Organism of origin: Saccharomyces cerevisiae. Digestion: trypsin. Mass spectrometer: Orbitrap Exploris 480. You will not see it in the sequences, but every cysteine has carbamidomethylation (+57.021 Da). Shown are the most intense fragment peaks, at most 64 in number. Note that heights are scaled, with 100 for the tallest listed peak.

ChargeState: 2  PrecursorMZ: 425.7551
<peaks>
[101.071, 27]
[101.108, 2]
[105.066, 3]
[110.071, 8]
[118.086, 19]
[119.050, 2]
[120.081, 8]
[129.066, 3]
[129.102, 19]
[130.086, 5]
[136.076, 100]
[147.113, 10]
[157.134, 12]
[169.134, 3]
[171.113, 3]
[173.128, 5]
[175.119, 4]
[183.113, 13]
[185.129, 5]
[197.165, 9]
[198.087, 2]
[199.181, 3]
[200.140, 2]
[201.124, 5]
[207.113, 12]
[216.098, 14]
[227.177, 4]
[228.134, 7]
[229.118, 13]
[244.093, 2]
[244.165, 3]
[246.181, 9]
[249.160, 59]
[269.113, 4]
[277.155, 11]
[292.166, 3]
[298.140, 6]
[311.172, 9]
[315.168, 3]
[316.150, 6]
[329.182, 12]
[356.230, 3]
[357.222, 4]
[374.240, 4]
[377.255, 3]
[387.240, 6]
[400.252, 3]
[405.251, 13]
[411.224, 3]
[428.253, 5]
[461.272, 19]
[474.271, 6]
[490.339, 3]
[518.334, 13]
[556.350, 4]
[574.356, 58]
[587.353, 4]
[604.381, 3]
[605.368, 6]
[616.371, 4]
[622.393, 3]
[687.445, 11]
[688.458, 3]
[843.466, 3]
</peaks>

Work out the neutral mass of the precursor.
In daltons, 849.496, from (m/z − 1.00728) × 2.

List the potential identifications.
- YILSQVK (confidence 0.99)

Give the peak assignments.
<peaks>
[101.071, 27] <immonium Q>
[101.108, 2] <immonium K>
[105.066, 3] <none>
[110.071, 8] <none>
[118.086, 19] <none>
[119.050, 2] <none>
[120.081, 8] <none>
[129.066, 3] <none>
[129.102, 19] <y1-H2O>
[130.086, 5] <y1-NH3>
[136.076, 100] <immonium Y>
[147.113, 10] <y1>
[157.134, 12] <none>
[169.134, 3] <none>
[171.113, 3] <none>
[173.128, 5] <LS-CO internal>
[175.119, 4] <none>
[183.113, 13] <LS-H2O internal>
[185.129, 5] <none>
[197.165, 9] <none>
[198.087, 2] <SQ-H2O internal>
[199.181, 3] <IL-CO internal>
[200.140, 2] <QV-CO internal>
[201.124, 5] <LS internal>
[207.113, 12] <none>
[216.098, 14] <SQ internal>
[227.177, 4] <IL internal>
[228.134, 7] <QV internal>
[229.118, 13] <none>
[244.093, 2] <none>
[244.165, 3] <none>
[246.181, 9] <y2>
[249.160, 59] <a2>
[269.113, 4] <none>
[277.155, 11] <b2>
[292.166, 3] <none>
[298.140, 6] <none>
[311.172, 9] <LSQ-H2O internal>
[315.168, 3] <SQV internal>
[316.150, 6] <none>
[329.182, 12] <LSQ internal>
[356.230, 3] <y3-H2O>
[357.222, 4] <none>
[374.240, 4] <y3>
[377.255, 3] <none>
[387.240, 6] <none>
[400.252, 3] <none>
[405.251, 13] <none>
[411.224, 3] <none>
[428.253, 5] <LSQV internal>
[461.272, 19] <y4>
[474.271, 6] <none>
[490.339, 3] <none>
[518.334, 13] <none>
[556.350, 4] <y5-H2O>
[574.356, 58] <y5>
[587.353, 4] <none>
[604.381, 3] <none>
[605.368, 6] <none>
[616.371, 4] <none>
[622.393, 3] <none>
[687.445, 11] <y6>
[688.458, 3] <none>
[843.466, 3] <none>
</peaks>

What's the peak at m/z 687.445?
At m/z 687.445 the ion is y6, which denotes the last 6 residues (ILSQVK), charge 1+.